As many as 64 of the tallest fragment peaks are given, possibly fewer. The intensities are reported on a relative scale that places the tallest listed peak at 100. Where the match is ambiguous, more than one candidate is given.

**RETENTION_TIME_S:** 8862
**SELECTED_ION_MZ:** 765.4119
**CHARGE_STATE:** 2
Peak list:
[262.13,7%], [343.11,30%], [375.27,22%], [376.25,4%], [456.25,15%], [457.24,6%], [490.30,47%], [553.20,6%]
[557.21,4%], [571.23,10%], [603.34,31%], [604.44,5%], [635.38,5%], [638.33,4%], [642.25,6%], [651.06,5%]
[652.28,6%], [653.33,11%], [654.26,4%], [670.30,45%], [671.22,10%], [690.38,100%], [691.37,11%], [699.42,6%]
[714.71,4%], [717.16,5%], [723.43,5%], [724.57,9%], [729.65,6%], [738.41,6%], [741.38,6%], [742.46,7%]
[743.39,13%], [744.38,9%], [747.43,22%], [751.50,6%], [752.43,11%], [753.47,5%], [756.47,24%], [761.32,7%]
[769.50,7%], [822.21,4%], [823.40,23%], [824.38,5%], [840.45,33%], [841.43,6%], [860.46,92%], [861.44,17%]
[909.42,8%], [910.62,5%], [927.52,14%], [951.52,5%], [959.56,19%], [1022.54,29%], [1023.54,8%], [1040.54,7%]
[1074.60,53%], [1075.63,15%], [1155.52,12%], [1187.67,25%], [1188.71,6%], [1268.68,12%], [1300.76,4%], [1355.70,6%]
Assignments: y2 = 262.13; b3 = 343.11; y3 = 375.27; y3 isotope = 376.25; b4 = 456.25; b4 isotope = 457.24; y4 = 490.30; b5-H2O = 553.20; b5 = 571.23; y5 = 603.34; y5 isotope = 604.44; a6 = 642.25; y12²⁺ = 651.06; b6-H2O = 652.28; b6-NH3 = 653.33; b6-NH3 isotope = 654.26; b6 = 670.30; b6 isotope = 671.22; y6 = 690.38; y6 isotope = 691.37; y13-H2O²⁺ = 699.42; a7 = 741.38; y7-H2O = 743.39; b7-H2O = 751.50; b7-NH3 = 752.43; b7-NH3 isotope = 753.47; precursor-H2O²⁺ = 756.47; y7 = 761.32; b7 = 769.50; b8-NH3 = 823.40; b8-NH3 isotope = 824.38; b8 = 840.45; b8 isotope = 841.43; y8 = 860.46; y8 isotope = 861.44; b9-H2O = 909.42; b9 = 927.52; y9 = 959.56; b10-H2O = 1022.54; b10 = 1040.54; y10 = 1074.60; y10 isotope = 1075.63; b11 = 1155.52; y11 = 1187.67; y11 isotope = 1188.71; b12 = 1268.68; y12 = 1300.76; b13 = 1355.70
Peptide: NDLLDVVASIDLSR, confident, 99%
Monoisotopic mass: 1528.8097 Da
Matched intensity: 89%
Organism: Homo sapiens

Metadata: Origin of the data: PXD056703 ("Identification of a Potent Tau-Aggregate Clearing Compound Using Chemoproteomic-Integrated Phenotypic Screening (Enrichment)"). The sample is from Homo sapiens. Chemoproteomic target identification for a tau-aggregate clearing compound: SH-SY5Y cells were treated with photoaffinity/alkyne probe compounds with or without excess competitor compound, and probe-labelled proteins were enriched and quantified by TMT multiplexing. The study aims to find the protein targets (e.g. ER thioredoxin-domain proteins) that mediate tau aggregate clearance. Experimental condition: strain: SH-SY5Y; material: cell lysate; extract: streptavidin enrichment of probe-labelled proteins. Enzyme used for proteolysis: trypsin. Recorded with CID fragmentation (instrument: Orbitrap Fusion Lumos). The fragment scans are low resolution (about ±0.5 m/z).